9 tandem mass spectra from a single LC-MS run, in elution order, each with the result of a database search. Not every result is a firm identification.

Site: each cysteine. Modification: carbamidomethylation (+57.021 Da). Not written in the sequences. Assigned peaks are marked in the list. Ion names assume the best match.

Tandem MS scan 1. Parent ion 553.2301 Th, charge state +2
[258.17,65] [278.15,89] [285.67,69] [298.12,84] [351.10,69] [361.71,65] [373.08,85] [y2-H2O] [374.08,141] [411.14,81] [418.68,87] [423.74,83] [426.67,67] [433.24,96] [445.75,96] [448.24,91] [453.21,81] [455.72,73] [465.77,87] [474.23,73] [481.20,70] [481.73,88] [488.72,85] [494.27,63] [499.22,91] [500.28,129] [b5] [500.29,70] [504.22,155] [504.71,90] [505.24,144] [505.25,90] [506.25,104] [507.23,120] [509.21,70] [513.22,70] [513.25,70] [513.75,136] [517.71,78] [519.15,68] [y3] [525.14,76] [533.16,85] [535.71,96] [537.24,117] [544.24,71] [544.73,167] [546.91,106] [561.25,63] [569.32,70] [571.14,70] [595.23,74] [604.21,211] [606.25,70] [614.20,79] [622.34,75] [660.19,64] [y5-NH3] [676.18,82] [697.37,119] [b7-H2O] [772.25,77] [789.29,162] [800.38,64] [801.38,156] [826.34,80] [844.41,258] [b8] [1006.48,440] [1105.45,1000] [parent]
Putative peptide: KATQASQEY[Phospho]
How sure: highly likely
Alternative assignments: nothing close
Mass error: -2.9 ppm
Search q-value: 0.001
Protein: Histone H2AX (H2AX, P16104)
Protein's organism: Homo sapiens
Neutral mass: 1104.446 Da

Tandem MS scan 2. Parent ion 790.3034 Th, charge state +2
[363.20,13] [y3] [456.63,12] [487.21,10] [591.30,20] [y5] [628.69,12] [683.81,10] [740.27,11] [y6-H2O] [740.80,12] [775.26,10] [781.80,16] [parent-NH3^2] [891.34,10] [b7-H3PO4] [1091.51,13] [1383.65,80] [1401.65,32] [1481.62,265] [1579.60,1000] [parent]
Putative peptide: RHS[Phospho]HSHS[Phospho]PMSTR
How sure: less likely
Alternative assignments: RHSHS[Phospho]HS[Phospho]PMSTR (less likely)
Too few site-determining ions to place the modification firmly.
Neutral mass: 1578.592 Da

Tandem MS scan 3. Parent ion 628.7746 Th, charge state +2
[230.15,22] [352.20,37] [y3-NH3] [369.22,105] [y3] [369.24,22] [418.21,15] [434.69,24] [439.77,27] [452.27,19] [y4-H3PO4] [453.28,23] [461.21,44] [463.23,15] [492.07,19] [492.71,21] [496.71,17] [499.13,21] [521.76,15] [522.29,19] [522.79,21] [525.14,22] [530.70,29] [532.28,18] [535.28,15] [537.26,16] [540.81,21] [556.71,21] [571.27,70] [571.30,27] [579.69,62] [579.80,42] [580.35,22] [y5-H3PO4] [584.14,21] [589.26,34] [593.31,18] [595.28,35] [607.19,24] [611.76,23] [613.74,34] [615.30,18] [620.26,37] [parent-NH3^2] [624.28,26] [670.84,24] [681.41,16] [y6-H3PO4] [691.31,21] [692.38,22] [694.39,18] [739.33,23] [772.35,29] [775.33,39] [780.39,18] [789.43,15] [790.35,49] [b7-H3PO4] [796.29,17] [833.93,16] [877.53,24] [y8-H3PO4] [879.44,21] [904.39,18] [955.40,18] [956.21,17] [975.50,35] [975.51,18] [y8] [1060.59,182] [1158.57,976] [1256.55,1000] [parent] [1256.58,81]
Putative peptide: NS[Phospho]PVTKT[Phospho]PPR
How sure: highly likely
Alternative assignments: nothing close
Mass error: -1.3 ppm
Protein: Eukaryotic translation initiation factor 4E-binding protein 1 (EIF4EBP1, Q13541)
Protein's organism: Homo sapiens
Neutral mass: 1255.535 Da

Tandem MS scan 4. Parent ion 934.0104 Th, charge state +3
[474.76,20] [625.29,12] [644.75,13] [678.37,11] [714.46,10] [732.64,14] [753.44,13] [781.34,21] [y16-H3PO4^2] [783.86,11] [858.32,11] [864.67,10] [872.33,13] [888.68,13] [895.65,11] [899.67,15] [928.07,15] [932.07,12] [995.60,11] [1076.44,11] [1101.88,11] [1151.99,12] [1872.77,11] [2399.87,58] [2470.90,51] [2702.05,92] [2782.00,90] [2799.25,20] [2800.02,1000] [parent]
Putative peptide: NNT[Phospho]AAETEDDESDGEDRGGGTSGS[Phospho]LR
How sure: less likely
Alternative assignments: NNT[Phospho]AAETEDDESDGEDRGGGTS[Phospho]GSLR (less likely); NNTAAET[Phospho]EDDESDGEDRGGGTSGS[Phospho]LR (less likely); NNTAAET[Phospho]EDDESDGEDRGGGTS[Phospho]GSLR (less likely)
Too few site-determining ions to place the modification firmly.
Neutral mass: 2799.009 Da

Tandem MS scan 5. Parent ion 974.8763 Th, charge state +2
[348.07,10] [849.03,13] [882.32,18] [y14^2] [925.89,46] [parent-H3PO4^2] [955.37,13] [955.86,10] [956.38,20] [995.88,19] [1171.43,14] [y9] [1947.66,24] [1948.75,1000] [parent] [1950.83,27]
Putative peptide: KGNPDS[Phospho]VSNT[Phospho]PEMEQR
How sure: less likely
Alternative assignments: KGNPDS[Phospho]VS[Phospho]NTPEMEQR (less likely); KGNPDSVS[Phospho]NT[Phospho]PEMEQR (less likely)
Too few site-determining ions to place the modification firmly.
Neutral mass: 1947.738 Da

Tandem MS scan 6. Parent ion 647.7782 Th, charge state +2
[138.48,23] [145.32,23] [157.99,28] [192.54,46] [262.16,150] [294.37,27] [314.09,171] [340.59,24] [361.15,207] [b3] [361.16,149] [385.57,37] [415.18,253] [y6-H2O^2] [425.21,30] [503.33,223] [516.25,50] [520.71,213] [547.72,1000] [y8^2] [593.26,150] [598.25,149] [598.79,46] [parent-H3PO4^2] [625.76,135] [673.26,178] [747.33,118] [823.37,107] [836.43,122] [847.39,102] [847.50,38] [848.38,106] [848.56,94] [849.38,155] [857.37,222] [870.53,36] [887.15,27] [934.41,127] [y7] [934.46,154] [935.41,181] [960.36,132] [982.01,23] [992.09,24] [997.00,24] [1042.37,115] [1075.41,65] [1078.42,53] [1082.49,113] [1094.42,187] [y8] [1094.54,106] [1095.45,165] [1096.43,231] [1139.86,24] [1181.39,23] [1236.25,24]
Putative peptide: TVCSTY[Phospho]LQSR
How sure: less likely
Alternative assignments: TVCS[Phospho]TYLQSR (less likely); TVCST[Phospho]YLQSR (less likely); TVCSTYLQS[Phospho]R (less likely)
Too few site-determining ions to place the modification firmly.
Neutral mass: 1293.542 Da

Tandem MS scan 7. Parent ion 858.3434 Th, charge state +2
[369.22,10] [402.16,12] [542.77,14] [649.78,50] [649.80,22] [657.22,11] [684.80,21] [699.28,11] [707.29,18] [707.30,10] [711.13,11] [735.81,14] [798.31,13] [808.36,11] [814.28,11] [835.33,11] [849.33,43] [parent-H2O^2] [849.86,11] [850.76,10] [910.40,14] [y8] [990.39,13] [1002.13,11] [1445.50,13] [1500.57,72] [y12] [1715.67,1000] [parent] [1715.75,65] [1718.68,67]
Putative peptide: TNPY[Phospho]SYAM[Oxidation]STEEAR
How sure: less likely
Alternative assignments: TNPYSY[Phospho]AM[Oxidation]STEEAR (less likely); TNPYS[Phospho]YAM[Oxidation]STEEAR (less likely)
Too few site-determining ions to place the modification firmly.
Neutral mass: 1714.672 Da

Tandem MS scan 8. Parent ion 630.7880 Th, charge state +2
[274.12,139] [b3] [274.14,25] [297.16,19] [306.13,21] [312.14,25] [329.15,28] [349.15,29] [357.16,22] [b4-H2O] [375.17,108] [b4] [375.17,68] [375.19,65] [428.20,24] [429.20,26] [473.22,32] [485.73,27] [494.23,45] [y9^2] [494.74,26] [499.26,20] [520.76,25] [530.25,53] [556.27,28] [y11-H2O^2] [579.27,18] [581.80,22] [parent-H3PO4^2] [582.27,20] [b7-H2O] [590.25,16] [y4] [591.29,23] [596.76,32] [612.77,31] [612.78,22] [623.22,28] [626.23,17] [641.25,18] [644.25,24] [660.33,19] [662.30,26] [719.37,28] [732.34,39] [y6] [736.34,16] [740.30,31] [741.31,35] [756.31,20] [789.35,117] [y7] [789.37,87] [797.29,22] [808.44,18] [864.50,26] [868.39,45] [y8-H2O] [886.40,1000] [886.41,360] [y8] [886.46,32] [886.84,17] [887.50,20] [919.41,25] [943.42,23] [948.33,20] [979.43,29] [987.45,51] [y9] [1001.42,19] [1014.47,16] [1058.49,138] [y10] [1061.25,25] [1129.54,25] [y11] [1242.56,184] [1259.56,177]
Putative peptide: MAATPGAATY[Phospho]VK
How sure: almost certain
Alternative assignments: nothing close
Mass error: -0.5 ppm
Protein: BRCA2-interacting transcriptional repressor EMSY (EMSY, Q7Z589)
Protein's organism: Homo sapiens
Neutral mass: 1259.561 Da

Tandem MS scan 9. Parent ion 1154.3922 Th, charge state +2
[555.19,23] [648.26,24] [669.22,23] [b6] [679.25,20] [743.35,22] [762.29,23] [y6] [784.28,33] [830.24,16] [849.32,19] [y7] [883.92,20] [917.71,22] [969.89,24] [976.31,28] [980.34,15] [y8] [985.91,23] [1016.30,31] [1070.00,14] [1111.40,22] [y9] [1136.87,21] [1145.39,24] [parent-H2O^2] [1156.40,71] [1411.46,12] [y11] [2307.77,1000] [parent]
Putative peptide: SMGYDDLDY[Phospho]GMMSDY[Phospho]GTAR
How sure: more likely than not
Alternative assignments: SMGYDDLDY[Phospho]GMMSDYGT[Phospho]AR (less likely)
Too few site-determining ions to place the modification firmly.
Protein: Catenin delta-1 (CTNND1, O60716)
Protein's organism: Homo sapiens
Neutral mass: 2306.770 Da

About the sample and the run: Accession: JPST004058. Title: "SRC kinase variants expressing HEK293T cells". The biological material was derived from Homo sapiens. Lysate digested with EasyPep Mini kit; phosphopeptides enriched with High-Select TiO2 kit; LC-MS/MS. Conditions of this sample: strain: HEK293T; material: cell lysate; extract: TiO2 phosphopeptide enrichment. The enzyme used for digestion was trypsin.